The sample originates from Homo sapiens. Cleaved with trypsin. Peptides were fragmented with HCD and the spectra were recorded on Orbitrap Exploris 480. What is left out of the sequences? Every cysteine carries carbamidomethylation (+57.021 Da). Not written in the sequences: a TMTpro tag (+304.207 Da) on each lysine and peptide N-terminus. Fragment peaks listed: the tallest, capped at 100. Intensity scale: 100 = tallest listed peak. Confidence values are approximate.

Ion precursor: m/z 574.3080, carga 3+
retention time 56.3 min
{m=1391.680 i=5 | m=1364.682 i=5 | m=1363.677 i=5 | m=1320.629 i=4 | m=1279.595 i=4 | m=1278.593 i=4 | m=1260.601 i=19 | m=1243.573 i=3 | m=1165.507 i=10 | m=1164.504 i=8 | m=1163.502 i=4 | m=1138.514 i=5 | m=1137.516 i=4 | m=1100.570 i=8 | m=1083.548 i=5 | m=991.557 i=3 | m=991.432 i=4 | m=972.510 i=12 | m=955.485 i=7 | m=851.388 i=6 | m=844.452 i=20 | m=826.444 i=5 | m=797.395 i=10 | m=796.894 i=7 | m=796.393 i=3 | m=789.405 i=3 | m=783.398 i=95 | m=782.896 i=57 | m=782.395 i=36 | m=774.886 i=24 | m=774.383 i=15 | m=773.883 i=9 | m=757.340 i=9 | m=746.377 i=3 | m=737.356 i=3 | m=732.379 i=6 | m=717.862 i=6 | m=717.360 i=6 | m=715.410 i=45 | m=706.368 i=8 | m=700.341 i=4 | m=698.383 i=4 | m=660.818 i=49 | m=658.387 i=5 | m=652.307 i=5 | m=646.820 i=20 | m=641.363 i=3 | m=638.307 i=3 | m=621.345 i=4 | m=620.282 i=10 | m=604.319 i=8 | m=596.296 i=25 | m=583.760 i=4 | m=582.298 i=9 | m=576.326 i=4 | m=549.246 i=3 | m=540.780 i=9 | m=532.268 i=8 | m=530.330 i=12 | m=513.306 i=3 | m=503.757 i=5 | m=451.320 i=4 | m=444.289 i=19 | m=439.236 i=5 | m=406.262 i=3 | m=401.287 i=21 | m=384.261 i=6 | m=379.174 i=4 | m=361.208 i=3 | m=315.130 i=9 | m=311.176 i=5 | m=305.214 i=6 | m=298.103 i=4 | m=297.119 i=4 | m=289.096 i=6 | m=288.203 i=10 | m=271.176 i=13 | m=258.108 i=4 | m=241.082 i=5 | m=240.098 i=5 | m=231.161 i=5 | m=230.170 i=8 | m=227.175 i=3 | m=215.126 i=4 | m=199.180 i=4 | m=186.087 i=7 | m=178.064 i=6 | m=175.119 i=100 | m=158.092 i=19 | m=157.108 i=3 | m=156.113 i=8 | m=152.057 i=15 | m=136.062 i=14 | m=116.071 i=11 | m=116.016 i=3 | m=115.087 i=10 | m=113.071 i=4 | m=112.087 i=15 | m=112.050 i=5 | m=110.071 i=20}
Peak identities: Imm-R-NH3 = 112.09 | y1-H2O = 157.11 | y1-NH3 = 158.09 | y1 = 175.12 | int GQ = 186.09 | int LL-CO = 199.18 | int LL = 227.18 | b1²⁺ = 231.16 | int QE-H2O = 240.10 | int QE = 258.11 | y2-NH3 = 271.18 | y2 = 288.20 | int CQ = 289.10 | int QEG-H2O = 297.12 | intact tag = 305.21 | b2²⁺ = 311.18 | int QEG = 315.13 | y3-NH3 = 384.26 | y3 = 401.29 | b4²⁺ = 439.24 | b5²⁺ = 503.76 | y4-NH3 = 513.31 | y4 = 530.33 | b6²⁺ = 532.27 | b7²⁺ = 596.30 | b2-NH3 = 604.32 | b2 = 621.35 | y5-NH3 = 641.36 | b8-NH3²⁺ = 652.31 | y5 = 658.39 | b8²⁺ = 660.82 | y6-NH3 = 698.38 | y6 = 715.41 | b9²⁺ = 717.36 | b9²⁺ iso1 = 717.86 | b3-NH3 = 732.38 | y7-H2O = 826.44 | y7 = 844.45 | y8-NH3 = 955.49 | y8 = 972.51 | y9-NH3 = 1083.55 | y9 = 1100.57 | y10-NH3 = 1243.57 | y10 = 1260.60 | b8 = 1320.63
ID: RCQQEGQELLR
Estimated confidence: almost certain
PTMs: only the fixed ones
Molecular formula: C64[13C]7H122N22[15N]2O23S
Precursor mass error: +0.6 ppm
Intensity explained: 48%
Cleavages seen: 10 of 10
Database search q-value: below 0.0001
Source protein: TRIO and F-actin-binding protein (TRIOBP, Q9H2D6)
Measured neutral mass: 1719.902 Da
Residues whose order the peaks leave open: none